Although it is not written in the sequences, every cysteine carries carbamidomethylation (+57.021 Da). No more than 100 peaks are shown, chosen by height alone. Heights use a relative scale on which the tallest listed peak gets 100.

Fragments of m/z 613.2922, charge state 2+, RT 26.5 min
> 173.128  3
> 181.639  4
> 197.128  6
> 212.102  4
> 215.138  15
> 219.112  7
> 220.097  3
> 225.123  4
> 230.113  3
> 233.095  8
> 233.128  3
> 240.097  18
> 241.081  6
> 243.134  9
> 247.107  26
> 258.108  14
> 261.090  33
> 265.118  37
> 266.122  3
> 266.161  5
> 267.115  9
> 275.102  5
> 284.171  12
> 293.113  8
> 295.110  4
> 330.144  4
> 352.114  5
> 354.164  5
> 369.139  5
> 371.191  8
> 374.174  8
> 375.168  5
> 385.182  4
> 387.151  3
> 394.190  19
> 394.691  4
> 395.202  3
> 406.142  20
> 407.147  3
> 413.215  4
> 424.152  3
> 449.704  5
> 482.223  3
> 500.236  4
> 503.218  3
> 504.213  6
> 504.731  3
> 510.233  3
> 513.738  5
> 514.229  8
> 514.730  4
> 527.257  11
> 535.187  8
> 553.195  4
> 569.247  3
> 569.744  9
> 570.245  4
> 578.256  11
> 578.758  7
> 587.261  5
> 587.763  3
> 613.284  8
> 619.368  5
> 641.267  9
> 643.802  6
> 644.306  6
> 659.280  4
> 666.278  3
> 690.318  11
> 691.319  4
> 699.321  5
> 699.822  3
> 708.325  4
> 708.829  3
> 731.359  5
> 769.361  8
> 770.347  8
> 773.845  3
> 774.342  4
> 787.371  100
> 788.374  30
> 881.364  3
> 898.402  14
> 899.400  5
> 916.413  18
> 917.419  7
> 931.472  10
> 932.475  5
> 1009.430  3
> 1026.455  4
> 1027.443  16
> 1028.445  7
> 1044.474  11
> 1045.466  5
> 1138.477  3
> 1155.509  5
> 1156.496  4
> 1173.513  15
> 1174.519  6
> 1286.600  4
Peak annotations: 267.115 = a2, 295.110 = b2, 731.359 = y6, 931.472 = y8, 932.475 = y8 isotope
Proposed sequence: YMSINTHFGR
Probability: 90%
Mods: none
Precursor error: -0.9 ppm
Intensity explained: 4%
Cleavages seen: 2 of 9
Species: Saccharomyces cerevisiae
Measured neutral mass: 1224.570 Da
Looks chimeric with: EYMEIEQEPYNEHK [z=3] - 284.171 = y2, 293.113 = b2, 413.215 = y3, 424.152 = b3, 527.257 = y4, 553.195 = b4, 666.278 = b5, 690.318 = y5, 787.371 = y6, 916.413 = y7, 1044.474 = y8, 1173.513 = y9, 1286.600 = y10

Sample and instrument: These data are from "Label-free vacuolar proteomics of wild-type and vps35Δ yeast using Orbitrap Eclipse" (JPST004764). Sample from Saccharomyces cerevisiae. The proteins had been digested by trypsin. Spectra from Orbitrap Eclipse, fragmentation method HCD.